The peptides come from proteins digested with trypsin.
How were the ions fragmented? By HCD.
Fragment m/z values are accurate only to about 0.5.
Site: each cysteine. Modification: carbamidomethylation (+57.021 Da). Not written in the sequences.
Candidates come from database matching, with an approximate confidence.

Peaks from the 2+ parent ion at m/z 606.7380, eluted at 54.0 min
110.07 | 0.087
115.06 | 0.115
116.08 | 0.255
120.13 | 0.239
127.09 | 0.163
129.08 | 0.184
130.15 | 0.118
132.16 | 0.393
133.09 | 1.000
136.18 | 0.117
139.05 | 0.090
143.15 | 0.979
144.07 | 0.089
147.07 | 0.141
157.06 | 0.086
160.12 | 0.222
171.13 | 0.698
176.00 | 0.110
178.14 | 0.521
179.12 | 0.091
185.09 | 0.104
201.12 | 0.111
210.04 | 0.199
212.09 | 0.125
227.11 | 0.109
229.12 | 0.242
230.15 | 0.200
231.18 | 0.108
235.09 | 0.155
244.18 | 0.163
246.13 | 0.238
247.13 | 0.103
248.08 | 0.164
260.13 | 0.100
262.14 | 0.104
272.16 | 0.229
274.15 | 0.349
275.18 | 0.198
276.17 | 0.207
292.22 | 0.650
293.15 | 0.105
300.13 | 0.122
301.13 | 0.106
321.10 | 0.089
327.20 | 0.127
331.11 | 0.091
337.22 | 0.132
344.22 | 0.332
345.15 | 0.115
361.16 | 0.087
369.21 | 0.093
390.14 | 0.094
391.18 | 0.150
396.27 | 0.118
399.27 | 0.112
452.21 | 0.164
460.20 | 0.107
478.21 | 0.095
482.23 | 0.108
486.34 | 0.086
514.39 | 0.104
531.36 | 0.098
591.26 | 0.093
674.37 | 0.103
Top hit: AVLDDCSCCL
Confidence: very high, 99%
Elemental formula: C46H77N13O19S3
Calculated monoisotopic mass: 1211.4621 Da
Precursor error: -0.5 ppm
Share of listed intensity explained: 29%
Cleavages seen: 7 of 9
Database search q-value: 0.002
Measured neutral mass: 1211.461 Da
Cleavage: one end was not made by the enzyme
Order not shown by the fragments: A1-V2, L3-D4
Explained peaks: y1 = 132.16, a2 = 143.15, b2 = 171.13, y2-H2O = 274.15, y2 = 292.22, b4 = 399.27, y3 = 452.21, b5 = 514.39, b6 = 674.37